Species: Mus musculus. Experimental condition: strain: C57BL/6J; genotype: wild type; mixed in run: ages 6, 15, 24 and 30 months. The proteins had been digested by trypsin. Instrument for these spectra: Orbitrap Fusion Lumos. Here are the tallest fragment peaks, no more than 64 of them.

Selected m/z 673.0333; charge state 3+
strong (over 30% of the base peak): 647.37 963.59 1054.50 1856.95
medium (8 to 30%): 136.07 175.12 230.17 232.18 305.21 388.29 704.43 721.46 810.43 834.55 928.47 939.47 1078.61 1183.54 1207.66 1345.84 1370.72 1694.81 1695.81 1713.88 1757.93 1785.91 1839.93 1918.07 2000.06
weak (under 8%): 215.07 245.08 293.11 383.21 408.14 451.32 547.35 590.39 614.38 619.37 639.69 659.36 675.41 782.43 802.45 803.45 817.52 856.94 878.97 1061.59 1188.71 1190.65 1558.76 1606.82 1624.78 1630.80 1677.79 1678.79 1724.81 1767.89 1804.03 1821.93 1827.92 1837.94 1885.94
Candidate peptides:
1. [+304.2071]-NK[+100.0160]YEDEINK[+304.2071]R, probability 90%
Theoretical neutral mass: 2016.0773 Da
Precursor error: +0.4 ppm
Explained intensity: 47%
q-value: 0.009
Precursor neutral mass: 2016.078 Da
Assigned peaks: Y immonium 136.07, y1+ 175.12, int ED 245.08, int YE 293.11, whole tag 305.21, int YED 408.14, int NK[+304.2071] 547.35, y2-NH3+ 590.39, a2+ 619.37, b2+ 647.37, y3-NH3+ 704.43, y3+ 721.46, a3+ 782.43, b3+ 810.43, y4-NH3+ 817.52, y4+ 834.55, b4+ 939.47, y5+ 963.59, b5+ 1054.50, y6-NH3+ 1061.59, y6+ 1078.61, b6+ 1183.54, y7+ 1207.66, y8+ 1370.72